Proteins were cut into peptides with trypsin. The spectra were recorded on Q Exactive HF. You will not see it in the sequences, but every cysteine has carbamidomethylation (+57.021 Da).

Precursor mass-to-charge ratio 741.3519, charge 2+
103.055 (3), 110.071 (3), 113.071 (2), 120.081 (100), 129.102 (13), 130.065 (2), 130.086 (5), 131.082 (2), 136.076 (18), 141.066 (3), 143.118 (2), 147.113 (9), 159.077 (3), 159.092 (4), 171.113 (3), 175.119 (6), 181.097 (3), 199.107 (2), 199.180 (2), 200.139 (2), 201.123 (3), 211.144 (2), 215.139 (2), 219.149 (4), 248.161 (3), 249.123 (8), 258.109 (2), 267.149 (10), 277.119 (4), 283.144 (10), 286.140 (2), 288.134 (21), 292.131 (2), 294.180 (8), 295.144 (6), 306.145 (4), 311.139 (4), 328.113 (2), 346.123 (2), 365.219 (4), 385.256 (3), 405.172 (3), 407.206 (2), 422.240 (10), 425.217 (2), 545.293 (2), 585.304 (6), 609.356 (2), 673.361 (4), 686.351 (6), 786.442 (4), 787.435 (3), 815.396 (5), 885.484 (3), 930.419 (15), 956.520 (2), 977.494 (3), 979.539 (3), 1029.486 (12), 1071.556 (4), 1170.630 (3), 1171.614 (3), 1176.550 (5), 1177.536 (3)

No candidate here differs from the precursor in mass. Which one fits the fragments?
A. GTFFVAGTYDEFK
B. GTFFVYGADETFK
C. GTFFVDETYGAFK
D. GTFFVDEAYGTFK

C - GTFFVDETYGAFK.

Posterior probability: 0.99
Fragment assignments:
- Imm-F, 120.081
- y1-H2O, 129.102
- y1-NH3, 130.086
- a2, 131.082
- Imm-Y, 136.076
- b2-H2O, 141.066
- y1, 147.113
- b2, 159.077
- internal-TF, 249.123
- internal-FF-CO, 267.149
- b3-H2O, 288.134
- internal-YGA, 292.131
- y2, 294.180
- internal-FF, 295.144
- b3, 306.145
- internal-DET-H2O, 328.113
- internal-DET, 346.123
- y3, 365.219
- y4, 422.240
- y5, 585.304
- y6, 686.351
- y7, 815.396
- y8, 930.419
- y9, 1029.486
- y10, 1176.550